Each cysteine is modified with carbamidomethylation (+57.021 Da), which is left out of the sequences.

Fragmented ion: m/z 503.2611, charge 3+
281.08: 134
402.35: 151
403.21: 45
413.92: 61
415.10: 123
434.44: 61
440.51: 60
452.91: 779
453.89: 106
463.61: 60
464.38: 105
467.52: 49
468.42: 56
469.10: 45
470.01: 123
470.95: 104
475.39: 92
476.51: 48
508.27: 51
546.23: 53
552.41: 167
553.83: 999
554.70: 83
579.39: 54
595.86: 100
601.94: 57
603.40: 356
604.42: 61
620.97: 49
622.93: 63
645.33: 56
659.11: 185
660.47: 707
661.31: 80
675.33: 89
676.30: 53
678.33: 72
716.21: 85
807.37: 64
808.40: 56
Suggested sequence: STNVVYQAHHVSR(+10.01) (secure, 99%)
Modified residues: a heavy SILAC label on R13
Molecular formula: C58[13C]6H100N18[15N]4O20
Monoisotopic mass: 1506.7567 Da
Share of listed intensity explained: 43%
Bond coverage: 6 of 12
Protein match: Bifunctional 3'-phosphoadenosine 5'-phosphosulfate synthase 2 (PAPSS2, O95340)
Protein positions: 15-27
Protein's organism: Homo sapiens
Order taken from the database: S1-T2, V5-Q7, H10-R13
Fragment ions:
281.08: 134 ?
402.35: 151 b4
403.21: 45 b4 M+1
413.92: 61 ?
415.10: 123 ?
434.44: 61 ?
440.51: 60 ?
452.91: 779 ?
453.89: 106 ?
463.61: 60 ?
464.38: 105 ?
467.52: 49 ?
468.42: 56 ?
469.10: 45 ?
470.01: 123 ?
470.95: 104 ?
475.39: 92 ?
476.51: 48 ?
508.27: 51 y4
546.23: 53 ?
552.41: 167 ?
553.83: 999 y9^2+
554.70: 83 ?
579.39: 54 ?
595.86: 100 ?
601.94: 57 ?
603.40: 356 y10^2+
604.42: 61 ?
620.97: 49 ?
622.93: 63 ?
645.33: 56 y5
659.11: 185 ?
660.47: 707 y11^2+
661.31: 80 ?
675.33: 89 ?
676.30: 53 ?
678.33: 72 ?
716.21: 85 y6
807.37: 64 ?
808.40: 56 ?

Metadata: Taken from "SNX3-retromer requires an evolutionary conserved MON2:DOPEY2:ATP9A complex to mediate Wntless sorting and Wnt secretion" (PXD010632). Sample from Homo sapiens. The sample was digested using trypsin. Which instrument and fragmentation? LTQ Orbitrap Velos and CID. The fragment scans are low resolution (about ±0.5 m/z).